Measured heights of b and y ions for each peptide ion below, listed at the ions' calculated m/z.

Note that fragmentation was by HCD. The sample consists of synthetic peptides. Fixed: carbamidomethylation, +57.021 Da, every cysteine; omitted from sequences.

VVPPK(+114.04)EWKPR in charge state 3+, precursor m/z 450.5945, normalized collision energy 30
576.32 , 100 y8++
527.79 , 36 y7++
199.14 , 7 b2
272.17 , 6 y2
1054.58 , 5 y7
479.27 , 3 y6++
293.68 , 2 y4++
400.27 , 2 y3
586.35 , 2 y4
715.39 , 2 y5
957.53 , 2 y6
175.12 , 1 y1

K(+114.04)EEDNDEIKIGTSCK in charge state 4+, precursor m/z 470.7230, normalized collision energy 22
453.76 , 100 y8++
575.79 , 82 y10++
518.28 , 66 y9++
372.19 , 31 b2
616.26 , 28 b4
397.22 , 27 y7++
665.33 , 25 y6
632.81 , 24 y11++
552.24 , 22 y5
690.33 , 18 y12++
845.33 , 15 b6
384.20 , 13 y10+++
730.30 , 13 b5
394.18 , 11 y3
147.11 , 10 y1
495.22 , 10 y4
754.85 , 10 y13++
365.65 , 9 b5++
423.17 , 8 b6++
793.42 , 7 y7
251.12 , 6 b3++
276.63 , 6 y5++
308.63 , 6 b4++
422.21 , 4 y11+++
503.57 , 4 y13+++
608.28 , 4 b9++
186.60 , 3 b2++
307.14 , 3 y2

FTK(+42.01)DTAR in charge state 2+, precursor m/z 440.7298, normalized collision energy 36
462.23 , 100 y4
632.34 , 93 y5
347.20 , 80 y3
733.38 , 76 y6
175.12 , 36 y1
246.16 , 10 y2
316.67 , 10 y5++
367.20 , 8 y6++
249.12 , 7 b2

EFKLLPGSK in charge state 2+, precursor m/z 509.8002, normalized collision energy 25
501.30 , 100 y5
388.22 , 18 y4
614.39 , 13 y6
445.28 , 11 y8++
371.74 , 8 y7++
742.48 , 7 y7
147.11 , 3 y1
518.30 , 3 b4
631.38 , 2 b5
277.12 , 1 b2
291.17 , 1 y3

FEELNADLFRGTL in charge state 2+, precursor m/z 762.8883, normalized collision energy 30
1006.53 , 100 y9
277.12 , 97 b2
406.16 , 69 b3
821.45 , 56 y7
892.49 , 52 y8
1119.62 , 42 y10
706.42 , 37 y6
1248.66 , 34 y11
593.34 , 29 y5
132.10 , 15 y1
446.27 , 14 y4
519.24 , 9 b4
1377.70 , 5 y12
233.15 , 4 y2
704.33 , 4 b6
697.34 , 3 b12++

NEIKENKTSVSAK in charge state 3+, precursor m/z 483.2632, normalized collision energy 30
602.85 , 100 y11++
546.31 , 49 y10++
592.33 , 29 y6
491.28 , 28 y5
667.37 , 24 y12++
244.09 , 19 b2
305.18 , 19 y3
963.51 , 13 y9
147.11 , 12 y1
404.25 , 11 y4
218.15 , 6 y2
834.47 , 6 y8
357.18 , 5 b3
417.74 , 4 y8++
482.26 , 3 y9++
296.67 , 2 y6++
614.31 , 2 b5
1091.61 , 1 y10

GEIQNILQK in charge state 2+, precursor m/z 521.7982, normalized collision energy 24
428.77 , 100 y7++
743.44 , 93 y6
615.38 , 69 y5
187.07 , 51 b2
856.53 , 49 y7
147.11 , 36 y1
388.26 , 34 y3
275.17 , 24 y2
300.16 , 23 b3
501.34 , 14 y4
655.34 , 13 b6
372.22 , 9 y6++
896.48 , 8 b8
428.21 , 7 b4
768.43 , 7 b7
542.26 , 5 b5
493.29 , 2 y8++

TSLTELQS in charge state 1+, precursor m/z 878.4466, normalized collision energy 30
532.26 , 100 b5
234.11 , 75 y2
403.22 , 65 b4
302.17 , 62 b3
189.09 , 44 b2
645.35 , 40 b6
347.19 , 25 y3

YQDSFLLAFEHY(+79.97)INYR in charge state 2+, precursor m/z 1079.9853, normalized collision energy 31
1292.55 , 100 y9
1221.51 , 82 y8
1405.63 , 59 y10
945.40 , 53 y6
876.91 , 27 y13++
1518.71 , 26 y11
292.13 , 25 b2
934.42 , 21 y14++
759.86 , 19 y11++
703.32 , 18 y10++
808.34 , 17 y5
407.16 , 16 b3
833.39 , 15 y12++
452.23 , 14 y3
494.19 , 13 b4
565.31 , 13 y4
1074.44 , 13 y7
175.12 , 12 y1
646.78 , 10 y9++
641.26 , 8 b5
338.18 , 5 y2
754.34 , 5 b6
1665.78 , 5 y12
1867.84 , 3 y14

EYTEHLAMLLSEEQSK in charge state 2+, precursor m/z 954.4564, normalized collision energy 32
1135.57 , 100 y10
1248.65 , 64 y11
707.32 , 56 y6
660.26 , 54 b5
1064.53 , 54 y9
773.35 , 53 b6
820.40 , 39 y7
844.38 , 39 b7
1088.51 , 36 b9
234.14 , 35 y2
975.42 , 32 b8
933.49 , 30 y8
1385.71 , 28 y12
693.36 , 24 y12++
147.11 , 23 y1
362.20 , 21 y3
1201.59 , 18 b10
491.25 , 17 y4
293.11 , 14 b2
620.29 , 14 y5
808.40 , 14 y14++
1288.62 , 11 b11
757.88 , 10 y13++

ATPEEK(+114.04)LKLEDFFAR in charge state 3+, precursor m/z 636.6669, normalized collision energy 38
897.45 , 100 y7
784.36 , 83 y6
540.29 , 80 y4
1025.54 , 77 y8
655.32 , 65 y5
868.45 , 59 y13++
1138.63 , 47 y9
819.93 , 42 y12++
173.09 , 33 b2
690.89 , 32 y10++
755.41 , 31 y11++
175.12 , 29 y1
393.22 , 16 y3
513.27 , 12 y8++
1380.76 , 11 y10
246.16 , 9 y2
449.23 , 5 y7++

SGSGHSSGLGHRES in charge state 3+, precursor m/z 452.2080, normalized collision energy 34
585.27 , 100 y5
634.29 , 36 y13++
929.44 , 34 y9
145.06 , 33 b2
106.05 , 32 y1
528.25 , 32 y4
293.14 , 31 y5++
657.26 , 29 b8
264.63 , 28 y4++
391.19 , 24 y3
605.78 , 24 y12++
755.38 , 22 y7
842.41 , 22 y8
533.75 , 21 y10++
562.27 , 21 y11++
625.29 , 21 b13++
465.23 , 19 y9++
426.17 , 15 b5
513.21 , 7 b6
698.36 , 7 y6